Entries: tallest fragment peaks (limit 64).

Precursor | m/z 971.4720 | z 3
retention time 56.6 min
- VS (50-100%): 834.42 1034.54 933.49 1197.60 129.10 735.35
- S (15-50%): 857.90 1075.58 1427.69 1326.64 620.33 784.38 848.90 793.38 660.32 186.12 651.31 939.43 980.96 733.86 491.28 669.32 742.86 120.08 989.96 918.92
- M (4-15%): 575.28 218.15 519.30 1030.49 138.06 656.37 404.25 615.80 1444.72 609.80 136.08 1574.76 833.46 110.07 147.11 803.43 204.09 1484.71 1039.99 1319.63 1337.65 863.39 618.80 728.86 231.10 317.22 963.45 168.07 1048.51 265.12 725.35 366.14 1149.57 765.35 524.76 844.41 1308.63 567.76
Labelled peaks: 147.11 is y1, 218.15 is y2, 317.22 is y3, 404.25 is y4, 491.28 is y5, 620.33 is y6, 735.35 is y7, 834.42 is y8, 933.49 is y9, 1034.54 is y10, 1197.60 is y11, 1326.64 is y12, 1427.69 is y13, 1574.76 is y14, 186.12 is b2, 519.30 is b5, 656.37 is b6, 803.43 is b7, 1048.51 is b9, 524.76 is b9^2+, 1149.57 is b10, 575.28 is b10^2+, 618.80 is b11^2+, 1337.65 is b12, 669.32 is b12^2+, 1484.71 is b13, 742.86 is b13^2+, 793.38 is b14^2+, 857.90 is b15^2+, 939.43 is b16^2+, 989.96 is b17^2+, 129.10 is y1-H2O, 1308.63 is y12-H2O, 609.80 is b11-H2O^2+, 1319.63 is b12-H2O, 660.32 is b12-H2O^2+, 733.86 is b13-H2O^2+, 784.38 is b14-H2O^2+, 848.90 is b15-H2O^2+, 980.96 is b17-H2O^2+, 231.10 is internal-TE, 265.12 is internal-YT, 110.07 is imm H, 120.08 is imm F, 136.08 is imm Y
Possible sequences:
* GKPVHHFMNTSTFTEYTVVDESSVAK at M+1 (probable)
Chemical formula: C129H195N33O42S; Monoisotopic mass: 2910.3858 Da; Share of listed intensity explained: 83%; Protein: All-trans-retinol dehydrogenase [NAD(+)] ADH7 (ADH7, P40394); Residues: 146-171; Protein's organism: Homo sapiens; Precursor neutral mass: 2911.394 Da (M+1 peak)

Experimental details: The biological material was derived from Homo sapiens. Conditions of this sample: material: bladder tissue; method: LC-MS/MS, Q Exactive HF. The digest was prepared with trypsin. Fragmentation | HCD.